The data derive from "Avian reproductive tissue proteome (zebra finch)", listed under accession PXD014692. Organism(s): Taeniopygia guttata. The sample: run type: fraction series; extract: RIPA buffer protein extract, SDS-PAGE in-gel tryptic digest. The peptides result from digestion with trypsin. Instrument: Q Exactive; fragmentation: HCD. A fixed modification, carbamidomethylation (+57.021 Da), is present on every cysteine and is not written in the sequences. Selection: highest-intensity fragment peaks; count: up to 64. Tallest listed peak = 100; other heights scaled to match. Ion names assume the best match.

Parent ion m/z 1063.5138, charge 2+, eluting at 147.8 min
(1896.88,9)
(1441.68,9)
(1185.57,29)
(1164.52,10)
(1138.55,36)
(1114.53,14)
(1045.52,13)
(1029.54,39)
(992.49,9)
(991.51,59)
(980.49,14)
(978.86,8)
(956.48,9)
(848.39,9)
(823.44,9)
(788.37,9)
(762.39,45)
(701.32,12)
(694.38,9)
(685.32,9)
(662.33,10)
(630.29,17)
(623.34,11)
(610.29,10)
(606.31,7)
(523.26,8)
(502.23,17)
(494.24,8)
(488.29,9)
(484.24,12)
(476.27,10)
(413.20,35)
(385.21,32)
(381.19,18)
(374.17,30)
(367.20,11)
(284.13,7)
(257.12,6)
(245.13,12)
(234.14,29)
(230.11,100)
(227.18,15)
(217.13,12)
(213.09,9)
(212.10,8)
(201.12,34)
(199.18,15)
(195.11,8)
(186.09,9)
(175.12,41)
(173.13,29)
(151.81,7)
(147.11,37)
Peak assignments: {"y1": 147.11, "y2": 234.14, "y4": 476.27, "y5": 623.34, "y6": 694.38, "y7": 823.44, "y9": 1114.53, "y10": 1185.57, "y12": 1441.68, "b2": 213.09, "b4": 413.20, "b5": 484.24, "b7": 685.32, "y5-NH3": 606.31, "y15-H2O^2+": 848.39, "y17-NH3": 1896.88, "a4": 385.21}
Proposed peptide: [-17.0265]-QTTVANSQQAYQEAFEISK - fairly confident
Modifications: cyclisation to pyroglutamate on the N-terminus | Chemical formula: C92H140N24O34 | Precursor mass error: +7.8 ppm | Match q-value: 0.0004 | From protein: Tyrosine 3-monooxygenase/tryptophan 5-monooxygenase activation protein beta (YWHAB, H0Z417) | Position in protein: 139-157 | Precursor neutral mass: 2125.013 Da